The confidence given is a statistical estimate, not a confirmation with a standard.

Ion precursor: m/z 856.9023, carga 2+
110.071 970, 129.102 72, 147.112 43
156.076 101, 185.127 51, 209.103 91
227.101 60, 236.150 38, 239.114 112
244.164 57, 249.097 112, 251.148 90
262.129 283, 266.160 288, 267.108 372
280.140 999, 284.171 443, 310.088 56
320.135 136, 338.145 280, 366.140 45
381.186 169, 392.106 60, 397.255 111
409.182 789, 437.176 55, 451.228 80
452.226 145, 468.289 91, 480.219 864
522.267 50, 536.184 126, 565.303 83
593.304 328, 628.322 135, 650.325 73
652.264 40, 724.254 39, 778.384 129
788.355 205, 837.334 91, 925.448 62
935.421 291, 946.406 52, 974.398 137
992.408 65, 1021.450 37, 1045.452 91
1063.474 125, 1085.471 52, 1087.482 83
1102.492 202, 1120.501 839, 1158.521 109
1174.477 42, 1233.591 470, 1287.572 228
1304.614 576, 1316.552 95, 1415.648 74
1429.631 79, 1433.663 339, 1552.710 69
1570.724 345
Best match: AAHEALGQFC[Carbamidomethyl]C[Carbamidomethyl]ALHK [confident, 99%]
Modifications: carbamidomethylation on C10 and carbamidomethylation on C11; Elemental formula: C73H113N23O21S2; Calculated mass: 1711.7923 Da; Precursor mass error: -1.3 ppm; Bond coverage: 13 of 14; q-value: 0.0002
What each peak is:
110.071: immonium H
129.102: y1-H2O
147.112: y1
185.127: int(AL)
209.103: int(AH)
239.114: int(HE-CO)
249.097: int(HE-H2O)
251.148: int(LH)
262.129: b3-H2O
266.160: y2-H2O
267.108: int(HE)
280.140: b3
284.171: y2
320.135: int(AHE-H2O)
338.145: int(AHE)
381.186: a4
392.106: int(C[Carbamidomethyl]C[Carbamidomethyl]A)
397.255: y3
409.182: b4
451.228: int(HEAL)
452.226: a5
468.289: y4
480.219: b5
593.304: b6
628.322: y5
650.325: b7
778.384: b8
788.355: y6
925.448: b9
935.421: y7
1063.474: y8
1085.471: b10
1120.501: y9
1233.591: y10
1304.614: y11
1316.552: b12
1415.648: y12-H2O
1429.631: b13
1433.663: y12
1552.710: y13-H2O
1570.724: y13

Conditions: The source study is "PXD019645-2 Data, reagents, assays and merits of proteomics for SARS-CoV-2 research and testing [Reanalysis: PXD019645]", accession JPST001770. Peptides were generated by digestion with trypsin. Run on Orbitrap Fusion Lumos.